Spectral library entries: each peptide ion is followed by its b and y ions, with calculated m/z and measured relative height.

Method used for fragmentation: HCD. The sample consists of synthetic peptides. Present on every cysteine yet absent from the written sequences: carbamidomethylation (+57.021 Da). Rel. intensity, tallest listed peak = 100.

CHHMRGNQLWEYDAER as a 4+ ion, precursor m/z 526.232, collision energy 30
* mass=175.12;height=11 (y1+)
* mass=298.10;height=21 (b2+)
* mass=304.16;height=4 (y2+)
* mass=327.15;height=5 (y5++)
* mass=341.14;height=2 (b8+++)
* mass=375.20;height=32 (y3+)
* mass=435.16;height=4 (b3+)
* mass=440.87;height=4 (b10+++)
* mass=447.18;height=8 (b7++)
* mass=490.23;height=48 (y4+)
* mass=511.21;height=100 (b8++)
* mass=567.76;height=63 (b9++)
* mass=602.28;height=6 (y14+++)
* mass=653.29;height=52 (y5+)
* mass=660.80;height=19 (b10++)
* mass=725.32;height=20 (b11++)
* mass=782.33;height=32 (y6+)
* mass=893.36;height=4 (b7+)
* mass=968.41;height=15 (y7+)
* mass=1021.42;height=3 (b8+)
* mass=1134.50;height=4 (b9+)

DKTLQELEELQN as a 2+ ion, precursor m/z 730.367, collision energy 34
* mass=133.06;height=49 (y1+)
* mass=244.13;height=38 (b2+)
* mass=261.12;height=79 (y2+)
* mass=345.18;height=24 (b3+)
* mass=358.18;height=11 (b6++)
* mass=374.20;height=18 (y3+)
* mass=414.73;height=4 (b7++)
* mass=458.26;height=35 (b4+)
* mass=479.25;height=14 (b8++)
* mass=503.25;height=6 (y4+)
* mass=543.77;height=10 (b9++)
* mass=586.32;height=43 (b5+)
* mass=632.29;height=2 (y5+)
* mass=672.85;height=2 (y11++)
* mass=715.36;height=59 (b6+)
* mass=745.37;height=3 (y6+)
* mass=828.45;height=47 (b7+)
* mass=957.49;height=54 (b8+)
* mass=1086.53;height=100 (b9+)
* mass=1199.62;height=22 (b10+)

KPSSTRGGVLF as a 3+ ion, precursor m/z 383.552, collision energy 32
* mass=157.10;height=1 (b3++)
* mass=166.09;height=100 (y1+)
* mass=226.15;height=7 (b2+)
* mass=279.17;height=4 (y2+)
* mass=357.70;height=12 (b7++)
* mass=386.21;height=15 (b8++)
* mass=435.26;height=5 (y4+)
* mass=435.74;height=26 (b9++)
* mass=492.28;height=4 (y5+)
* mass=492.29;height=4 (b10++)
* mass=714.39;height=51 (b7+)
* mass=771.41;height=9 (b8+)
* mass=870.48;height=19 (b9+)

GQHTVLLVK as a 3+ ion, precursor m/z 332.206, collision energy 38
* mass=147.11;height=100 (y1+)
* mass=246.18;height=38 (y2+)
* mass=323.15;height=11 (b3+)
* mass=359.27;height=13 (y3+)
* mass=424.19;height=15 (b4+)

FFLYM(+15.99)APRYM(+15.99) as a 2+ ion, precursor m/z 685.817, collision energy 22
* mass=166.05;height=6 (y1+)
* mass=295.14;height=100 (b2+)
* mass=329.12;height=6 (y2+)
* mass=400.68;height=3 (y6++)
* mass=408.23;height=53 (b3+)
* mass=482.21;height=19 (y7++)
* mass=485.22;height=6 (y3+)
* mass=538.75;height=78 (y8++)
* mass=571.29;height=13 (b4+)
* mass=582.27;height=78 (y4+)
* mass=612.28;height=19 (y9++)
* mass=653.31;height=65 (y5+)
* mass=718.33;height=20 (b5+)
* mass=789.36;height=29 (b6+)
* mass=800.34;height=67 (y6+)
* mass=886.42;height=1 (b7+)
* mass=963.41;height=93 (y7+)
* mass=1042.52;height=5 (b8+)
* mass=1076.49;height=57 (y8+)
* mass=1205.58;height=4 (b9+)
* mass=1223.56;height=1 (y9+)

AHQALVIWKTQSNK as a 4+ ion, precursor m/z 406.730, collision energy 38
* mass=147.11;height=55 (y1+)
* mass=209.10;height=91 (b2+)
* mass=261.16;height=14 (y2+)
* mass=337.16;height=100 (b3+)
* mass=348.19;height=28 (y3+)
* mass=353.20;height=4 (y6++)
* mass=408.20;height=93 (b4+)
* mass=446.24;height=10 (y7++)
* mass=476.25;height=15 (y4+)
* mass=521.28;height=36 (b5+)
* mass=552.31;height=5 (y9++)
* mass=577.29;height=60 (y5+)
* mass=620.35;height=7 (b6+)
* mass=705.39;height=40 (y6+)
* mass=891.47;height=16 (y7+)

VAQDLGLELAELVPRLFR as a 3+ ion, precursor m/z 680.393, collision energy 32
* mass=171.11;height=14 (b2+)
* mass=175.12;height=6 (y1+)
* mass=299.17;height=5 (b3+)
* mass=322.19;height=1 (y2+)
* mass=344.72;height=1 (y5++)
* mass=394.25;height=1 (y6++)
* mass=414.20;height=9 (b4+)
* mass=435.27;height=1 (y3+)
* mass=450.79;height=4 (y7++)
* mass=515.31;height=3 (y8++)
* mass=527.28;height=2 (b5+)
* mass=550.83;height=8 (y9++)
* mass=584.30;height=1 (b6+)
* mass=607.37;height=20 (y10++)
* mass=671.90;height=30 (y11++)
* mass=688.43;height=4 (y5+)
* mass=728.44;height=18 (y12++)
* mass=756.95;height=100 (y13++)
* mass=787.49;height=1 (y6+)
* mass=813.49;height=43 (y14++)
* mass=871.00;height=53 (y15++)
* mass=900.58;height=1 (y7+)
* mass=935.03;height=21 (y16++)
* mass=970.55;height=15 (y17++)
* mass=1029.62;height=1 (y8+)
* mass=1100.66;height=1 (y9+)
* mass=1213.74;height=1 (y10+)
* mass=1342.78;height=1 (y11+)

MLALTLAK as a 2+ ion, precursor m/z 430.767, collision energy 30
* mass=147.11;height=6 (y1+)
* mass=218.15;height=13 (y2+)
* mass=245.13;height=21 (b2+)
* mass=316.17;height=6 (b3+)
* mass=331.23;height=11 (y3+)
* mass=365.25;height=1 (y7++)
* mass=432.28;height=17 (y4+)
* mass=545.37;height=17 (y5+)
* mass=616.40;height=100 (y6+)
* mass=729.49;height=38 (y7+)